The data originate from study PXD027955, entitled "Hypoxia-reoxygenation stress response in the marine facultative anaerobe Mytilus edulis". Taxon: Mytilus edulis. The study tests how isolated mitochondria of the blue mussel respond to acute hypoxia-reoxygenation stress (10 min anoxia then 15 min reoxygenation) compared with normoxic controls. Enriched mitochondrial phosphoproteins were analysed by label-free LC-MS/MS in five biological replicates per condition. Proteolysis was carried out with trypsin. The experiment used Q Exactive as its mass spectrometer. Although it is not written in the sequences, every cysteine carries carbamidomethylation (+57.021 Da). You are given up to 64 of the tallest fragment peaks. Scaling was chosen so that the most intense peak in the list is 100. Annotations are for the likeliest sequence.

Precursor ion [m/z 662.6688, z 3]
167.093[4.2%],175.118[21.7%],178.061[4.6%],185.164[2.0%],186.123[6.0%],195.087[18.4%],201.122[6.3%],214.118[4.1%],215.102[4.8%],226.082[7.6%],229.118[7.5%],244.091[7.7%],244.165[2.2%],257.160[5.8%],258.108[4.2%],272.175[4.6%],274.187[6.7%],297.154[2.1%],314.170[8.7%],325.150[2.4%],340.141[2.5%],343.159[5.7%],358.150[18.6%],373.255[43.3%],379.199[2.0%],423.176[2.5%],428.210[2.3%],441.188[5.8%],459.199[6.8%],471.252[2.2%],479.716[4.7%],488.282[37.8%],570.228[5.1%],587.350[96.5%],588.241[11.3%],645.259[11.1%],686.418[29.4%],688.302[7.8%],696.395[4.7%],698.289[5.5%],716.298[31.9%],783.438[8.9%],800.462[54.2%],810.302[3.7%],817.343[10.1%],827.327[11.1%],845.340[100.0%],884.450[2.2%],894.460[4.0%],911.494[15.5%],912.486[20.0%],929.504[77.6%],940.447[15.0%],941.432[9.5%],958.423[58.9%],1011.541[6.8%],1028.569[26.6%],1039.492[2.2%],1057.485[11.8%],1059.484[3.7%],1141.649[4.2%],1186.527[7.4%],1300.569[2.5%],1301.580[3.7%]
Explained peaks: 845.340: b8 | 587.350: y5 | 929.504: y8 | 958.423: b9 | 800.462: y7 | 373.255: y3 | 488.282: y4 | 716.298: b7 | 686.418: y6 | 1028.569: y9 | 175.118: y1 | 358.150: b3 | 195.087: b2 | 911.494: y8-H2O | 1057.485: b10 | 588.241: b5 | 645.259: b6 | 827.327: b8-H2O | 817.343: a8 | 783.438: y7-NH3 | 314.170: int AEL | 688.302: a7 | 244.091: int EN | 226.082: int EN-H2O | 229.118: int VE | 1186.527: b11 | 1011.541: y9-NH3 | 459.199: b4 | 274.187: y2 | 201.122: int VE-CO | 186.123: int NV-CO | 257.160: y2-NH3 | 441.188: b4-H2O | 343.159: int VEN | 698.289: b7-H2O | 570.228: b5-H2O | 215.102: int VD | 479.716: b9 2+ | 1141.649: y10 | 167.093: a2 | 258.108: int EGA | 214.118: int NV | 1301.580: b12 iso1 | 423.176: b8 2+ | 340.141: b3-H2O | 1300.569: b12 | 325.150: int VEN-H2O | 428.210: int NVVD | 471.252: y4-NH3
Suggested sequence: GHYTEGAELVENVVDVVR, probability 0.99
Modified residues: none; Calculated mass: 1984.9854 Da; Precursor mass error: -0.4 ppm; Share of listed intensity explained: 91%; Bonds covered: 16 of 17; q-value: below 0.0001; Protein: Tubulin beta chain (MEDL_33611, A0A8S3SIJ5); Protein positions: 104-121; Residues whose order the peaks leave open: G1-H2